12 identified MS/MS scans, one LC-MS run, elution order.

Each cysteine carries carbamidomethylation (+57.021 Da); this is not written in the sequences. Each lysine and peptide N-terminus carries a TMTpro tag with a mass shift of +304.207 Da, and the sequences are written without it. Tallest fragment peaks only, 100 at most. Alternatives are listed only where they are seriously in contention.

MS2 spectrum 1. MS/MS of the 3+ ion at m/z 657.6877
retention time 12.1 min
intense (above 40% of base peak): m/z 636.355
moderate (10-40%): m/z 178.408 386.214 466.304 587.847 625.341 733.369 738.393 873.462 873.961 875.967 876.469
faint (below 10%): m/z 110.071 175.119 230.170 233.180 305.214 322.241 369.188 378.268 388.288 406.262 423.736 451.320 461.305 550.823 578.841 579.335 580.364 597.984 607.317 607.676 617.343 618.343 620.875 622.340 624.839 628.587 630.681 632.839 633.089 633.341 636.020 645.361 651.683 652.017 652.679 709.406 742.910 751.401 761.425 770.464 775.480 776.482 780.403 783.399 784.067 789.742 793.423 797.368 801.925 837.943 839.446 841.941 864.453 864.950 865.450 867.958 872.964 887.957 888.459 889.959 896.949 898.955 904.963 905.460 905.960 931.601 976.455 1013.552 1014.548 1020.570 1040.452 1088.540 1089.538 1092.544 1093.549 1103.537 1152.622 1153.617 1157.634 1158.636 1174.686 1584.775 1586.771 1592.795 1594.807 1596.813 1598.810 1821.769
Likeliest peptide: TM[+15.9949]EDQDLKPNR (almost certain)
What each peak is:
* 175.119 = y1
* 305.214 = intact tag
* 369.188 = y3-NH3
* 378.268 = a1
* 386.214 = y3
* 406.262 = b1
* 466.304 = y5^2
* 578.841 = y7-H2O^2
* 579.335 = y7-NH3^2
* 587.847 = y7^2
* 618.343 = b3-CH4SO
* 636.355 = y8-H2O^2
* 645.361 = y8^2
* 651.683 = precursor-H2O^3
* 652.017 = precursor-NH3^3
* 733.369 = b4-CH4SO
* 751.401 = y10-CH4SO^2
* 783.399 = y10^2
* 793.423 = b8^2
* 797.368 = b4
* 889.959 = b10-H2O^2
* 931.601 = y5
* 976.455 = b6-CH4SO
* 1040.452 = b6
* 1089.538 = b7-CH4SO
* 1174.686 = y7

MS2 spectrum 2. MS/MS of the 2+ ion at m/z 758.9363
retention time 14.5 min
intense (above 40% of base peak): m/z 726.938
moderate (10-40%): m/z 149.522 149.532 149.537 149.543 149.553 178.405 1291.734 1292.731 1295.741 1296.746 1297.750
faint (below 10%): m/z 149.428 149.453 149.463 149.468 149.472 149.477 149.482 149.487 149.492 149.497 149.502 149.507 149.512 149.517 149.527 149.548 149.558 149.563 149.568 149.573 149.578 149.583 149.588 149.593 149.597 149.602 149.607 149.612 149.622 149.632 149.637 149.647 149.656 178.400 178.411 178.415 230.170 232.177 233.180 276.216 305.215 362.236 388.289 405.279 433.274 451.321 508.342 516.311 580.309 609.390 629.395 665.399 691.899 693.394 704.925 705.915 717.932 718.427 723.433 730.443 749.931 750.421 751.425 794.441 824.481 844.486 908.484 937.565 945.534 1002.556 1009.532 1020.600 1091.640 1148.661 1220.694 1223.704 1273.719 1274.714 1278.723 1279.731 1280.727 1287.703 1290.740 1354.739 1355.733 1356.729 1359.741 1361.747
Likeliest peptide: GAM[+15.9949]LTNTGK (highly likely)
What each peak is:
* 305.215 = intact tag
* 362.236 = b1
* 405.279 = a2
* 433.274 = b2
* 451.321 = y1
* 508.342 = y2
* 516.311 = b3-CH4SO
* 580.309 = b3
* 609.390 = y3
* 629.395 = b4-CH4SO
* 665.399 = a4
* 693.394 = b4
* 723.433 = y4
* 726.938 = precursor-CH4SO^2
* 730.443 = b5-CH4SO
* 749.931 = precursor-H2O^2
* 750.421 = precursor-NH3^2
* 794.441 = b5
* 824.481 = y5
* 844.486 = b6-CH4SO
* 908.484 = b6
* 937.565 = y6
* 945.534 = b7-CH4SO
* 1002.556 = b8-CH4SO
* 1009.532 = b7
* 1020.600 = y7-CH4SO
* 1091.640 = y8-CH4SO

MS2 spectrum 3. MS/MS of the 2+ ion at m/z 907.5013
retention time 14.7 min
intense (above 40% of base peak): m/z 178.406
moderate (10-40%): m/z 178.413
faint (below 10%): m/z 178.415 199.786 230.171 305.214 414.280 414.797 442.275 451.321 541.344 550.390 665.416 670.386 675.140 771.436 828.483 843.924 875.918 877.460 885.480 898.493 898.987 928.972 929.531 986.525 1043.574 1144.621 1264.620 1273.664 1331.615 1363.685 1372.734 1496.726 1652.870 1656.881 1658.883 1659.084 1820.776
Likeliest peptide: HVETNTYDVK (almost certain)
What each peak is:
* 305.214 = intact tag
* 414.280 = a1
* 442.275 = b1
* 451.321 = y1
* 541.344 = b2
* 550.390 = y2
* 665.416 = y3
* 670.386 = b3
* 771.436 = b4
* 828.483 = y4
* 885.480 = b5
* 898.493 = precursor-H2O^2
* 898.987 = precursor-NH3^2
* 929.531 = y5
* 986.525 = b6
* 1043.574 = y6
* 1144.621 = y7
* 1264.620 = b8
* 1273.664 = y8
* 1363.685 = b9
* 1372.734 = y9

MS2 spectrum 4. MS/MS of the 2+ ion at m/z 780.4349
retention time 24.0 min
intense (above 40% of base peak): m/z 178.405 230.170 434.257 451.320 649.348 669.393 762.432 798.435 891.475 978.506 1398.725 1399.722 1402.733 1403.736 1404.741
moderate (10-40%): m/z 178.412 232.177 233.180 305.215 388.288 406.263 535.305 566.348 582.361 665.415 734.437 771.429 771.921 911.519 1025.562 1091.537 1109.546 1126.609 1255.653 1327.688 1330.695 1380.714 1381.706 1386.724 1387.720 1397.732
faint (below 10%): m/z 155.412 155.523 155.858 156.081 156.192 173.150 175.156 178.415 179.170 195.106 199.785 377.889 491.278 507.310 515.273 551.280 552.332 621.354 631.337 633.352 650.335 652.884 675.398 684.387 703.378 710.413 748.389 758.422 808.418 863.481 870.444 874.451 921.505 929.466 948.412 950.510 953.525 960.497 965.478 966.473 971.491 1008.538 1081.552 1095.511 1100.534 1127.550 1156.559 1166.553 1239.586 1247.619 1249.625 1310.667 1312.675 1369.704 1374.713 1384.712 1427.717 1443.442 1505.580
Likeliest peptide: ETNIESMK (almost certain)
What each peak is:
* 305.215 = intact tag
* 406.263 = a1
* 434.257 = b1
* 451.320 = y1
* 507.310 = a2
* 535.305 = b2
* 582.361 = y2
* 621.354 = a3
* 631.337 = b3-H2O
* 649.348 = b3
* 669.393 = y3
* 734.437 = a4
* 762.432 = b4
* 771.429 = precursor-H2O^2
* 771.921 = precursor-NH3^2
* 798.435 = y4
* 863.481 = a5
* 874.451 = b5-NH3
* 891.475 = b5
* 911.519 = y5
* 950.510 = a6
* 960.497 = b6-H2O
* 978.506 = b6
* 1008.538 = y6-NH3
* 1025.562 = y6
* 1081.552 = a7
* 1091.537 = b7-H2O
* 1109.546 = b7
* 1126.609 = y7

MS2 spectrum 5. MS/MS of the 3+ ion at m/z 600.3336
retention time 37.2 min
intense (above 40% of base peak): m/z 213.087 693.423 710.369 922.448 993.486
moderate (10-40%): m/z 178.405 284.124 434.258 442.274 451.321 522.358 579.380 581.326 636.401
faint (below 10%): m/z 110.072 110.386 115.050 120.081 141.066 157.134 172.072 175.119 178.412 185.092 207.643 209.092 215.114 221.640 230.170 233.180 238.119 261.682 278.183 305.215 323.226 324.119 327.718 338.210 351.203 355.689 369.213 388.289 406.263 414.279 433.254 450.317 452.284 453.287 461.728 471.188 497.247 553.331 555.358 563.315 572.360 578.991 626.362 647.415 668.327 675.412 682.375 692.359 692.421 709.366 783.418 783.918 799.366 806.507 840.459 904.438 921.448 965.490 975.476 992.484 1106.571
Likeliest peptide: EFEPDAIGGGAK (almost certain)
What each peak is:
* 115.050 = int(GG)
* 120.081 = imm(F)
* 172.072 = int(GGG)
* 185.092 = int(PD-CO)
* 213.087 = int(PD)
* 261.682 = y2^2
* 284.124 = int(PDA)
* 305.215 = intact tag
* 406.263 = a1
* 434.258 = b1
* 451.321 = y1
* 522.358 = y2
* 553.331 = a2
* 563.315 = b2-H2O
* 579.380 = y3
* 581.326 = b2
* 636.401 = y4
* 682.375 = a3
* 692.359 = b3-H2O
* 693.423 = y5
* 710.369 = b3
* 806.507 = y6
* 904.438 = b5-H2O
* 922.448 = b5
* 965.490 = a6
* 975.476 = b6-H2O
* 993.486 = b6
* 1106.571 = b7

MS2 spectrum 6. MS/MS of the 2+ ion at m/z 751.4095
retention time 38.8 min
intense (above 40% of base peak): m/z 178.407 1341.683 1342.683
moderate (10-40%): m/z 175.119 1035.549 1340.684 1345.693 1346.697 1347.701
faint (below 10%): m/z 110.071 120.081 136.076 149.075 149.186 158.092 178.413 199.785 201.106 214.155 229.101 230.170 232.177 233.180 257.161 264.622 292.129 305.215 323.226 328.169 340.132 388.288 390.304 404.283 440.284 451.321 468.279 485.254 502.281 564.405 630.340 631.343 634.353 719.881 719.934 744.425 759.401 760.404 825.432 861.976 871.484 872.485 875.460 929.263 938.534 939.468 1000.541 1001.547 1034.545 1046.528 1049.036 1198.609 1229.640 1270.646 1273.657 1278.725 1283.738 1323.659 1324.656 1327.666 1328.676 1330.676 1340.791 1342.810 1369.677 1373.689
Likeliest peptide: YYQLQPMVR (highly likely)
What each peak is:
* 136.076 = imm(Y)
* 158.092 = y1-NH3
* 175.119 = y1
* 257.161 = y2-NH3
* 305.215 = intact tag
* 440.284 = a1
* 468.279 = b1
* 485.254 = y4-NH3
* 502.281 = y4
* 630.340 = y5
* 631.343 = b2
* 759.401 = b3
* 871.484 = y7
* 872.485 = b4
* 1000.541 = b5
* 1034.545 = y8

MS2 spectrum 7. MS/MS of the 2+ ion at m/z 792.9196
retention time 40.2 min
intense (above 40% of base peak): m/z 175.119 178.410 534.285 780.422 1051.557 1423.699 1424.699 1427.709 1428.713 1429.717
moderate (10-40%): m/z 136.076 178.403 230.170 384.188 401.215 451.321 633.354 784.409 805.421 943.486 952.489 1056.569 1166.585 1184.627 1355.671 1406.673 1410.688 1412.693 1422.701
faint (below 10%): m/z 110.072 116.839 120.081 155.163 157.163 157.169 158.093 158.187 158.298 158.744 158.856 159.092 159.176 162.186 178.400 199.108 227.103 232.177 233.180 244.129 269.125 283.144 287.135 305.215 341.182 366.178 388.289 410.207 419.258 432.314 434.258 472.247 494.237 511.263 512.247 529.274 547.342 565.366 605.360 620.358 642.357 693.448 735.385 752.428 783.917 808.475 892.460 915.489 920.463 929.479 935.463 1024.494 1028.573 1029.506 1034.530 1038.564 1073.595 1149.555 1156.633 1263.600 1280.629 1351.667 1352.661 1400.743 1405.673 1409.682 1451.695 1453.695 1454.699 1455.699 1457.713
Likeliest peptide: NDVFYLQPER (almost certain)
What each peak is:
* 120.081 = imm(F)
* 136.076 = imm(Y)
* 158.093 = y1-NH3
* 175.119 = y1
* 287.135 = y2-NH3
* 305.215 = intact tag
* 384.188 = y3-NH3
* 401.215 = y3
* 410.207 = int(VFY)
* 419.258 = b1
* 511.263 = y4-H2O
* 512.247 = y4-NH3
* 529.274 = y4
* 534.285 = b2
* 605.360 = a3
* 633.354 = b3
* 642.357 = y5
* 752.428 = a4
* 780.422 = b4
* 783.917 = precursor-H2O^2
* 784.409 = precursor-NH3^2
* 805.421 = y6
* 915.489 = a5
* 935.463 = y7-NH3
* 943.486 = b5
* 952.489 = y7
* 1028.573 = a6
* 1034.530 = y8-NH3
* 1038.564 = b6-H2O
* 1051.557 = y8
* 1056.569 = b6
* 1149.555 = y9-NH3
* 1156.633 = a7
* 1166.585 = y9
* 1184.627 = b7

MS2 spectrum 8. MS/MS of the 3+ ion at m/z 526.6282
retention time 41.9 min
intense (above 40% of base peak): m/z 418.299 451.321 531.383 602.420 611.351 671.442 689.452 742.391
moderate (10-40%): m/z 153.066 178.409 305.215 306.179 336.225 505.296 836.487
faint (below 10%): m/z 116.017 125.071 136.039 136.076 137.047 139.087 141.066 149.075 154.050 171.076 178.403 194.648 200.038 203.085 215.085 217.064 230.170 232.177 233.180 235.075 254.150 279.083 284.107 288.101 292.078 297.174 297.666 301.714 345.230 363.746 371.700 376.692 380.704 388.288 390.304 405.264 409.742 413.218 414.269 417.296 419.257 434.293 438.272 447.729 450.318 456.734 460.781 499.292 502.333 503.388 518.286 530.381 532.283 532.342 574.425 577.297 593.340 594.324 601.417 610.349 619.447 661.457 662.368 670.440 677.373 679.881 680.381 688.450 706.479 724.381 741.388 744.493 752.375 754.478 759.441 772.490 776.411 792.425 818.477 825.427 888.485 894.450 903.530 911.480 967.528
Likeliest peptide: LLASM[+15.9949]MCK (almost certain)
What each peak is:
* 217.064 = int(SM[+15.9949]-H2O)
* 235.075 = int(SM[+15.9949])
* 279.083 = int(M[+15.9949]M)
* 292.078 = int(MC)
* 297.666 = y2-NH3^2
* 305.215 = intact tag
* 306.179 = y2^2
* 371.700 = y3^2
* 390.304 = a1
* 418.299 = b1
* 434.293 = y1-NH3
* 451.321 = y1
* 503.388 = a2
* 505.296 = precursor-CH4SO^3
* 531.383 = b2
* 574.425 = a3
* 593.340 = y2-H2O
* 594.324 = y2-NH3
* 602.420 = b3
* 611.351 = y2
* 661.457 = a4
* 671.442 = b4-H2O
* 689.452 = b4
* 724.381 = y3-H2O
* 742.391 = y3
* 772.490 = b5-CH4SO
* 818.477 = b5-H2O
* 825.427 = y4-CH4SO
* 836.487 = b5
* 903.530 = b6-CH4SO
* 967.528 = b6

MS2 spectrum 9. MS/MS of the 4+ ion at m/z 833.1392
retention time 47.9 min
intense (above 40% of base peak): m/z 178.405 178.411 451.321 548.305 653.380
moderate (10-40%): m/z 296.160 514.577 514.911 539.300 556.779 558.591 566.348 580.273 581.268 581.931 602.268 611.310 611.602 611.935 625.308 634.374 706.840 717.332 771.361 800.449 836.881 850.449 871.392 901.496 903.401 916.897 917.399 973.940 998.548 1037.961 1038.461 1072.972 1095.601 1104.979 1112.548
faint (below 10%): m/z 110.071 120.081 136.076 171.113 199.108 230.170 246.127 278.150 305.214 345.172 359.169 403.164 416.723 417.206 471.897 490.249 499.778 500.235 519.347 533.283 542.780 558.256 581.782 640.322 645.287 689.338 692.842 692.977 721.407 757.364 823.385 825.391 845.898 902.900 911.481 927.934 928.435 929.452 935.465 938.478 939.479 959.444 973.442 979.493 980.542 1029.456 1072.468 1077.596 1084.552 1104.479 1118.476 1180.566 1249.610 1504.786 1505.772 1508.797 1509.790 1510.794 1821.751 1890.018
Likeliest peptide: CDHPAGGIHYEMCIECPPTFSDK (almost certain)
What each peak is:
* 110.071 = imm(H)
* 120.081 = imm(F)
* 136.076 = imm(Y)
* 171.113 = int(GI)
* 199.108 = int(PT)
* 278.150 = int(PPT-H2O)
* 296.160 = int(PPT)
* 305.214 = intact tag
* 359.169 = b3^2
* 403.164 = int(CIE)
* 417.206 = b9^3
* 451.321 = y1
* 499.778 = y6^2
* 500.235 = b7^2
* 514.577 = b11^3
* 514.911 = b11^3+i
* 533.283 = int(PAGGIH)
* 539.300 = y7-H2O^2
* 548.305 = y7^2
* 556.779 = b8^2
* 558.256 = b12^3
* 558.591 = b12^3+i
* 566.348 = y2
* 580.273 = b2
* 611.602 = b13^3
* 611.935 = b13^3+i
* 625.308 = b9^2
* 645.287 = int(PPTFSD)
* 653.380 = y3
* 689.338 = a3
* 692.842 = y9^2
* 706.840 = b10^2
* 717.332 = b3
* 771.361 = b11^2
* 800.449 = y4
* 836.881 = b12^2
* 901.496 = y5
* 916.897 = b13^2
* 917.399 = b13^2+i
* 959.444 = y13^2
* 973.442 = b14^2
* 980.542 = y6-H2O
* 998.548 = y6
* 1037.961 = b15^2
* 1038.461 = b15^2+i
* 1077.596 = y7-H2O
* 1084.552 = a8
* 1095.601 = y7
* 1112.548 = b8
* 1249.610 = b9

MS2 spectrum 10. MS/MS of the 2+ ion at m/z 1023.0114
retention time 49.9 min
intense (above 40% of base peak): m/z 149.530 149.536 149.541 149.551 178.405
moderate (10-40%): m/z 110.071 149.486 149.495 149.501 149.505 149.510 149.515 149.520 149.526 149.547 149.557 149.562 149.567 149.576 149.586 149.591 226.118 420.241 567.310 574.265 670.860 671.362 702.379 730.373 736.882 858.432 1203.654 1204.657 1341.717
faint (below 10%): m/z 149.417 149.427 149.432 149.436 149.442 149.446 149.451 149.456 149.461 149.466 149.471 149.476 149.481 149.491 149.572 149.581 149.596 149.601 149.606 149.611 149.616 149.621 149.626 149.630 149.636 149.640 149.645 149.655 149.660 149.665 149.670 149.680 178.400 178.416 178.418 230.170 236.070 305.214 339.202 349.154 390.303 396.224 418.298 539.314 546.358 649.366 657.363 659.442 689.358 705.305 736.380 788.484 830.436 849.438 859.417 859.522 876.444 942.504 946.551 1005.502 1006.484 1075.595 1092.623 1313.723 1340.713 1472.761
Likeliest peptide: IQLEASEQHMPQLGC (highly likely)
What each peak is:
* 110.071 = imm(H)
* 236.070 = y2
* 305.214 = intact tag
* 349.154 = y3
* 390.303 = a1
* 418.298 = b1
* 546.358 = b2
* 574.265 = y5
* 659.442 = b3
* 670.860 = b9^2
* 671.362 = b9^2+i
* 705.305 = y6
* 736.380 = b10^2
* 788.484 = b4
* 859.522 = b5
* 946.551 = b6
* 1075.595 = b7
* 1203.654 = b8
* 1204.657 = b8+i
* 1340.713 = b9

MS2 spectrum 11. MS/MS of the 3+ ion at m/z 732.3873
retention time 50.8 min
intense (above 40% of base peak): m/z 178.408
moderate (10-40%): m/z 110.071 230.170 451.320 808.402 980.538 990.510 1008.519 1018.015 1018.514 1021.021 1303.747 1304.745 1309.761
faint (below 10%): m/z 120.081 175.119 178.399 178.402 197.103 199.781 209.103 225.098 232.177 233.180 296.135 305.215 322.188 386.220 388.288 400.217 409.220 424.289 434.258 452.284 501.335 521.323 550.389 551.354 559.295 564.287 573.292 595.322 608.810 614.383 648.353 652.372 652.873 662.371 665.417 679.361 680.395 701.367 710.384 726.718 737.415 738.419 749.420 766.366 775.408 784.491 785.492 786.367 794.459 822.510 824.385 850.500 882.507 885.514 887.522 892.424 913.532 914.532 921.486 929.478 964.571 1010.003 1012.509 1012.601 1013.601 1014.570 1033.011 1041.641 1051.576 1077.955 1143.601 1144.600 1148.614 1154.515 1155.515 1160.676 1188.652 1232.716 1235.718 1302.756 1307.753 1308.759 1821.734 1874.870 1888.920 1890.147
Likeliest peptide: EVDEDFDSKLSFR (highly likely)
What each peak is:
* 120.081 = imm(F)
* 175.119 = y1
* 305.215 = intact tag
* 322.188 = y2
* 409.220 = y3
* 434.258 = b1
* 521.323 = y6^2
* 648.353 = b3
* 652.372 = y8^2
* 652.873 = y8^2+i
* 701.367 = y9-NH3^2
* 726.718 = precursor-NH3^3
* 892.424 = b5
* 1041.641 = y6
* 1154.515 = b7
* 1155.515 = b7+i

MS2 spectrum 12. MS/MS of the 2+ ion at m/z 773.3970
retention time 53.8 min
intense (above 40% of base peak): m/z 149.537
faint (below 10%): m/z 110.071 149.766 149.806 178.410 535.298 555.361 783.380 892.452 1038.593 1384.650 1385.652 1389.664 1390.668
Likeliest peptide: SFDEVEGVFGR (highly likely)
What each peak is:
* 535.298 = y5
* 783.380 = b4
* 892.452 = y8

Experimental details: The sample is from Homo sapiens. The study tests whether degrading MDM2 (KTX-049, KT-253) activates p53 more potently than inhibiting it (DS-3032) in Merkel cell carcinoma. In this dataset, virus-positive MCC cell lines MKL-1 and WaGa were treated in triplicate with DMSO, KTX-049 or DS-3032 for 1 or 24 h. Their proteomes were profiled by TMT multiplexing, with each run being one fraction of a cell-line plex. The digest was prepared with trypsin. Fragment spectra were generated by HCD and measured on Orbitrap Fusion Lumos.